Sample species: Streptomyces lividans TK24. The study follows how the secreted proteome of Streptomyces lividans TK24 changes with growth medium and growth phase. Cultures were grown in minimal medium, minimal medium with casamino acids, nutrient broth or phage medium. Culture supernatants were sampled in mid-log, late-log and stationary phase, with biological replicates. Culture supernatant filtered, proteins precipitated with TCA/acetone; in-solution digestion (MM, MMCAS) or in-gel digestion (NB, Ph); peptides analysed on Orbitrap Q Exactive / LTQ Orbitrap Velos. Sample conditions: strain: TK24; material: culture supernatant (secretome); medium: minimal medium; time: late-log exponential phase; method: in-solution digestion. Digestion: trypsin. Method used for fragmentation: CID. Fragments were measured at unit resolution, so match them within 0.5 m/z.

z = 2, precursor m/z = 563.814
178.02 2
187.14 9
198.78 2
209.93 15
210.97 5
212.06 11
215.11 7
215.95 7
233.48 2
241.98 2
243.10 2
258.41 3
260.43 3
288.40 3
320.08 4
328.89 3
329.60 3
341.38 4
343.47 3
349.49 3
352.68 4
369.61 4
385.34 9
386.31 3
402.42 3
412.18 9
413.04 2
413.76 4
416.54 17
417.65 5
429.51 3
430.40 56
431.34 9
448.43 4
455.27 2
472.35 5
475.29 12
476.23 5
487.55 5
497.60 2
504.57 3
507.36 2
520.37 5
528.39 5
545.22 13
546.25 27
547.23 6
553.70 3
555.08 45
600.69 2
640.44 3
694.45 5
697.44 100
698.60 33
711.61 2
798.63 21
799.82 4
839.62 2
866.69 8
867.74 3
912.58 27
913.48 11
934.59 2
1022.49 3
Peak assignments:
y2 288.40
y4 416.54
y7 697.44
y8 798.63
y9 912.58
b2 215.11
b4 430.40
b6 640.44
b7 711.61
b9 839.62
y3-H2O 341.38
b4-H2O 412.18
b7-NH3 694.45
b10-H2O 934.59
a2 187.14
a4 402.42
precursor-H2O^2+ 555.08
b4-H2O M+1 413.04
y4 M+1 417.65
b4 M+1 431.34
y7 M+1 698.60
y8 M+1 799.82
y9 M+1 913.48
Putative peptide: DVNTPLAGALR
How sure: very strong, 99%
Next best: -
Chemical formula: C48H83N15O16
Calculated monoisotopic mass: 1125.6142 Da
Intensity explained: 64%
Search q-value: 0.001
Protein: Secreted protein (SLIV_25105, A0ABM5R6L3)
Position in protein: 438-448
Neutral mass: 1125.613 Da